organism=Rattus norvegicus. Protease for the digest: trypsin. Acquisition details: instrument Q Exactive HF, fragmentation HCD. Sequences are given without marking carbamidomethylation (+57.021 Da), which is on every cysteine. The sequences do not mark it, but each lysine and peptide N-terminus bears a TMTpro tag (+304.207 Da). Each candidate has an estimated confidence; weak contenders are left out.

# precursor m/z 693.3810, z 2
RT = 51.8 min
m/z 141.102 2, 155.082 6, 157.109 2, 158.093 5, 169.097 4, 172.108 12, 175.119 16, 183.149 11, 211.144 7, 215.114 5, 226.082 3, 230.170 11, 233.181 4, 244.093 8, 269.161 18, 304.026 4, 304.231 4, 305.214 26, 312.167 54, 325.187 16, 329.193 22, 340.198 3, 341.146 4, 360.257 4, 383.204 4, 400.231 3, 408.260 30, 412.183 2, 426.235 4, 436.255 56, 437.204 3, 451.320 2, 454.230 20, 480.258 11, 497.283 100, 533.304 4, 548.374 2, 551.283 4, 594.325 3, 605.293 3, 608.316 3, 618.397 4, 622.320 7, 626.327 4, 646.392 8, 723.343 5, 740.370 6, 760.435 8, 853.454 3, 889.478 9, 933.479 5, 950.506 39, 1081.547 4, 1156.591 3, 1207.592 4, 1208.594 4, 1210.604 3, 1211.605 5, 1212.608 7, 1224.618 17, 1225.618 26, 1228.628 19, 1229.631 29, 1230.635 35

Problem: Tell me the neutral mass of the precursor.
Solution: That works out to 1384.747 Da: (m/z − 1.00728) × 2.

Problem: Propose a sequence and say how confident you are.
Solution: MPINEPAPGR (99%)

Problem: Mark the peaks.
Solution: 175.119: y(1) | 329.193: y(3) | 400.231: y(4) | 497.283: y(5) | 626.327: y(6) | 740.370: y(7) | 853.454: y(8) | 950.506: y(9) | 436.255: b(1) | 533.304: b(2) | 646.392: b(3) | 760.435: b(4) | 889.478: b(5) | 157.109: y(1)-H2O | 158.093: y(1)-NH3 | 215.114: y(2)-NH3 | 312.167: y(3)-NH3 | 383.204: y(4)-NH3 | 480.258: y(5)-NH3 | 608.316: y(6)-H2O | 723.343: y(7)-NH3 | 933.479: y(9)-NH3 | 408.260: a(1) | 618.397: a(3) | 141.102: internal-PA-CO | 155.082: internal-PG | 169.097: internal-PA | 183.149: internal-PI-CO | 211.144: internal-PI | 226.082: internal-NE-H2O | 244.093: internal-NE | 325.187: internal-PIN | 341.146: internal-NEP | 412.183: internal-NEPA | 454.230: internal-PINE | 551.283: internal-PINEP | 622.320: internal-PINEPA | 305.214: cleaved tag